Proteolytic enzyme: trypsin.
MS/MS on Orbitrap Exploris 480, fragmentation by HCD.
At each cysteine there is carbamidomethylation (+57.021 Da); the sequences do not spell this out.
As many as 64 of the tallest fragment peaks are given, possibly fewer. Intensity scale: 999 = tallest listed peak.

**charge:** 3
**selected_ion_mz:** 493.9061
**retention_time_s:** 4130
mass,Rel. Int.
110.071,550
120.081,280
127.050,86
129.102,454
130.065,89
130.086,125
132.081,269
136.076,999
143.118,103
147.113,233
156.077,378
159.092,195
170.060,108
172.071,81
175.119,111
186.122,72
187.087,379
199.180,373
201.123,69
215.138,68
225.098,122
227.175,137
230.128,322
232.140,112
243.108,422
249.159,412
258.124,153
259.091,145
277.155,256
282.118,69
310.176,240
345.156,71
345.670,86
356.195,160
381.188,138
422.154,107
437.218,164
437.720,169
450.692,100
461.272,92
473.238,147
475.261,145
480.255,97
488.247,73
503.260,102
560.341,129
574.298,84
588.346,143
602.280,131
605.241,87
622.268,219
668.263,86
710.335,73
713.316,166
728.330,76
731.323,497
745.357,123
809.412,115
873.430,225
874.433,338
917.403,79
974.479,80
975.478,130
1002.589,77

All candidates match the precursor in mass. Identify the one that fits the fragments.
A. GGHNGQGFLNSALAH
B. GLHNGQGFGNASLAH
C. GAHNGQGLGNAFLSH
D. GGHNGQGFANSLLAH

GAHNGQGLGNAFLSH, choice C. In terms of matched b and y ions, the counts are 1 for A, 3 for B, 7 for C and 1 for D.

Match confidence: 99%
Marked peaks: 156.077 = y1, 243.108 = y2, 356.195 = y3, 503.260 = y4, 574.298 = y5, 745.357 = y7, 622.268 = b7, 225.098 = y2-H2O, 728.330 = y7-NH3, 605.241 = b7-NH3, 110.071 = imm(H), 120.081 = imm(F)